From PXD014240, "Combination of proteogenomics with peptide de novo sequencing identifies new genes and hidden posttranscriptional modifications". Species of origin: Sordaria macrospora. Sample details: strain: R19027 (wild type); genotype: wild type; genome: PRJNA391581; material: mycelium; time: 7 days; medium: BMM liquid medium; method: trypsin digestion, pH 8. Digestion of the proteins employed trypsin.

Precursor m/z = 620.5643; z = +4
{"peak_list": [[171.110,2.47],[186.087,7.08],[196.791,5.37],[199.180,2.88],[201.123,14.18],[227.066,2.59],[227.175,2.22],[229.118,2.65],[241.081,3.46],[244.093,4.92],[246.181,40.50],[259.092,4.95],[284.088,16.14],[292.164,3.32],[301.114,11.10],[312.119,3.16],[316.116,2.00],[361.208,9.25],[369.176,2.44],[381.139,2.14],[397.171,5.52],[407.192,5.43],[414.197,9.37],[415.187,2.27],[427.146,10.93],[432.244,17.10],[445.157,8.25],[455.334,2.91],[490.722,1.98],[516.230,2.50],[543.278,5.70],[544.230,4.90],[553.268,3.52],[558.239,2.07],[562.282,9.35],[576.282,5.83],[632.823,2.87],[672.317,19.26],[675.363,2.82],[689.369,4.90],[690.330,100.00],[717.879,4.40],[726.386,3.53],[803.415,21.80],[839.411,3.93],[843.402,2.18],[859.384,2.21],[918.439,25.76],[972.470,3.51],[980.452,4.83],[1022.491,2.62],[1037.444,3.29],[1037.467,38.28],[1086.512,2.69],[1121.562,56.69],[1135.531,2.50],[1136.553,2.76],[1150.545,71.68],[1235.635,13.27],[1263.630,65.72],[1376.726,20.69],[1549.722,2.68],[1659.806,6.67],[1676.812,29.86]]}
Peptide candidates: {"KYDFTSTHGLILGQDIEEADVK": "99%"}
Modifications: none
Formula: C110H171N27O38
Monoisotopic mass: 2478.2278 Da
Precursor error: +0.1 ppm
Intensity explained: 76%
Cleavages seen: 14 of 21
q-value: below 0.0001
Species: Sordaria macrospora
Observed mass: 2478.228 Da
Order not shown by the fragments: K1-Y2, F4-T7, G13-Q14, V21-K22
Ion assignments: 690.330 -> y6; 1150.545 -> b10; 1263.630 -> b11; 246.181 -> y2; 1037.467 -> b9; 1676.812 -> b15; 918.439 -> y8; 803.415 -> y7; 1376.726 -> b12; 672.317 -> y6-H2O; 432.244 -> y4; 201.123 -> internal DI-CO; 1235.635 -> a11; 301.114 -> internal GQD; 414.197 -> internal LGQD; 361.208 -> y3; 445.157 -> internal EEAD; 186.087 -> internal GQ; 1659.806 -> b15-NH3; 543.278 -> y5-H2O; 407.192 -> b3; 259.092 -> internal EE; 244.093 -> internal QD; 980.452 -> b8; 241.081 -> internal EE-H2O; 292.164 -> b2; 199.180 -> internal LI-CO; 1086.512 -> y10-NH3; 229.118 -> internal DI; 227.175 -> internal LI; 843.402 -> b7; 316.116 -> internal EAD; 490.722 -> b8^2